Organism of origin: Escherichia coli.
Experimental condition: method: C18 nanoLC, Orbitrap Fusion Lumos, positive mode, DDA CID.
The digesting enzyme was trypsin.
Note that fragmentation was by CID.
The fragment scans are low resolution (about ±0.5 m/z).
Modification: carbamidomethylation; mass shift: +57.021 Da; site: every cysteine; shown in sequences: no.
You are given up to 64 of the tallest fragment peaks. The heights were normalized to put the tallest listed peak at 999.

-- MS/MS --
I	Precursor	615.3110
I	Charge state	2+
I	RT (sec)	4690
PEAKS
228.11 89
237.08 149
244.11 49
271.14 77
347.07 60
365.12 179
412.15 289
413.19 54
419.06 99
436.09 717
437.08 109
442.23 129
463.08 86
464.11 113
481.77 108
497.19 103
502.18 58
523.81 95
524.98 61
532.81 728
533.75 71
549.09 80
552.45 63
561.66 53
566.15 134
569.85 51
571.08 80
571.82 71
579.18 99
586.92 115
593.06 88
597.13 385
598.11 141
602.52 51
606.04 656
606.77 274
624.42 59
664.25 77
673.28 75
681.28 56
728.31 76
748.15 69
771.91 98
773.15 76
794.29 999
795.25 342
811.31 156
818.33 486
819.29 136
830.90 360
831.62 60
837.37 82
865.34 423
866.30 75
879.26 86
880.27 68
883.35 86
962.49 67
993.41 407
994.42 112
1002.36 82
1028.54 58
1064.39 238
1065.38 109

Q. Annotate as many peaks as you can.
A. 237.08 is y(2) +AF | 365.12 is y(3) +Q | 436.09 is y(4) +A | 549.09 is y(5) +L | 818.33 is y(8) +PDG | 1002.36 is y(10) +PS | 228.11 is b(2) +VQ | 412.15 is b(4) +PS | 681.28 is b(7) +PDG | 794.29 is b(8) +L | 865.34 is b(9) +A | 993.41 is b(10) +Q | 1064.39 is b(11) +A | 347.07 is y(3)-H2O | 419.06 is y(4)-NH3 | 664.25 is b(7)-NH3 | 837.37 is a(9) | 413.19 is b(4) M+1 | 437.08 is y(4) M+1 | 795.25 is b(8) M+1 | 819.29 is y(8) M+1 | 866.30 is b(9) M+1 | 994.42 is b(10) M+1 | 1065.38 is b(11) M+1

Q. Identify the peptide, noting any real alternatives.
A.
- VQPSPDGLAQAF | very high

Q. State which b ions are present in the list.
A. b2, b4, b7, b8, b9, b10 and b11.

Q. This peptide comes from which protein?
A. Glucose-1-phosphate thymidylyltransferase 1 (rfbA, P37744), residues 82 to 93.